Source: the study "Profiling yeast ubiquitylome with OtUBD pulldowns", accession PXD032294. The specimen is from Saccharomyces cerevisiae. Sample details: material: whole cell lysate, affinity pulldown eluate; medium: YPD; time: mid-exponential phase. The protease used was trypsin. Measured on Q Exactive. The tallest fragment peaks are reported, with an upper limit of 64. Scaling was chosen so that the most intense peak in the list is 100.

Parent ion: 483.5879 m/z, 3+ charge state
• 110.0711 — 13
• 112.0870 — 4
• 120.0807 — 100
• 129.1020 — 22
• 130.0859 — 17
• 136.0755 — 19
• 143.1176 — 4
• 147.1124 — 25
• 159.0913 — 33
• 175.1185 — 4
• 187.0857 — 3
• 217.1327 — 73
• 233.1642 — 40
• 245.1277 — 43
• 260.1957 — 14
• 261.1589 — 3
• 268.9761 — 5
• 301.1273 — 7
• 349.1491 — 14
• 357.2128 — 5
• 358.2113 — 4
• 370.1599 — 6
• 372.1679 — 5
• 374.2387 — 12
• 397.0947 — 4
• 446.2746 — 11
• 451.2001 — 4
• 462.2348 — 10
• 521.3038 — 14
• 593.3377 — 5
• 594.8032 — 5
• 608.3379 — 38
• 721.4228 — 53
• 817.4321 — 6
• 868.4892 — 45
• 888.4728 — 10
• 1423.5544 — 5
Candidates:
  FIGGWASHFWLK	99%
Calculated monoisotopic mass: 1447.7401 Da
Precursor mass error: +1.2 ppm
Explained intensity: 46%
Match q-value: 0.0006
Protein match: Putative oligopeptide transporter YGL114W (YGL114W, P53134)
Species: Saccharomyces cerevisiae
Neutral mass: 1447.742 Da
Stretches of unproven order: F1-I2, G3-W5, S7-H8
Ions assigned: 110.0711 immonium H, 120.0807 immonium F, 129.1020 y1-H2O, 130.0859 y1-NH3, 147.1124 y1, 159.0913 immonium W, 233.1642 a2, 260.1957 y2, 261.1589 b2, 301.1273 int. GGW, 372.1679 int. SHF, 446.2746 y3, 593.3377 y4, 594.8032 y10 2+, 817.4321 y6, 888.4728 y7